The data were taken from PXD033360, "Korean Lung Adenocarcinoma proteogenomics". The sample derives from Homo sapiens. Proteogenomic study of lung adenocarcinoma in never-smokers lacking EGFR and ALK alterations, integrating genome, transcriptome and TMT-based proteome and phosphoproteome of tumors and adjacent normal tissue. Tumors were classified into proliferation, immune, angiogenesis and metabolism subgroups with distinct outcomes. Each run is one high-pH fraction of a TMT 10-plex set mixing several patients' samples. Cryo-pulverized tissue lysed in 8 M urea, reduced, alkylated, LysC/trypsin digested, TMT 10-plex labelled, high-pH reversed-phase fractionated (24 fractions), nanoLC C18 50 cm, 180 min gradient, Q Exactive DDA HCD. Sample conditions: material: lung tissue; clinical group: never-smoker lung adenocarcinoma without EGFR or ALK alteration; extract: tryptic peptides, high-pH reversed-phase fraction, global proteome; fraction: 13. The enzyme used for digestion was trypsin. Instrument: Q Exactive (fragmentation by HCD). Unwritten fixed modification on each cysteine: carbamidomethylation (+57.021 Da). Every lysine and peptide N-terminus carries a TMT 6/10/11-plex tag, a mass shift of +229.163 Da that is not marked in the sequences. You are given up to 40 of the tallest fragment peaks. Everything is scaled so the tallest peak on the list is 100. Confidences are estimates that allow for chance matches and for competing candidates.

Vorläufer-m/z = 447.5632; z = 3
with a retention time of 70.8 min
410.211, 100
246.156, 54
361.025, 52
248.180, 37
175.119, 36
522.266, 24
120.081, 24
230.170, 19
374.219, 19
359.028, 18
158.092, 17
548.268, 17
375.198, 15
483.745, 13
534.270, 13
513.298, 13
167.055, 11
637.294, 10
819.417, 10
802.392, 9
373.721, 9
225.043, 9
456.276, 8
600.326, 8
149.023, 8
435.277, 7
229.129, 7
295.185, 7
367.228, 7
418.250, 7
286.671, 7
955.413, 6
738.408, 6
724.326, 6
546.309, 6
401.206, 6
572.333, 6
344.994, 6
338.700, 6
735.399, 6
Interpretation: RSGSSDFEAR
Certainty: 99%
Other candidates: none in contention
Calculated monoisotopic mass: 1339.6683 Da
Precursor error: -0.4 ppm
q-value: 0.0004
Source protein: Peroxisomal acyl-coenzyme A oxidase 3 (ACOX3, O15254)
Protein positions: 538-547
Taxon: Homo sapiens
Neutral mass: 1339.668 Da
Residues the ladder does not order: S2-S4
Fragment matches:
- 120.081: imm F
- 158.092: y1-NH3
- 175.119: y1
- 229.129: y2-NH3
- 230.170: intact tag
- 246.156: y2
- 375.198: y3
- 401.206: b6-H2O 2+
- 410.211: b6 2+
- 456.276: b2-NH3
- 483.745: b7 2+
- 513.298: b3-NH3
- 522.266: y4
- 548.268: b8 2+
- 600.326: b4-NH3
- 637.294: y5
- 724.326: y6
- 802.392: b6-NH3
- 819.417: b6
- 955.413: y9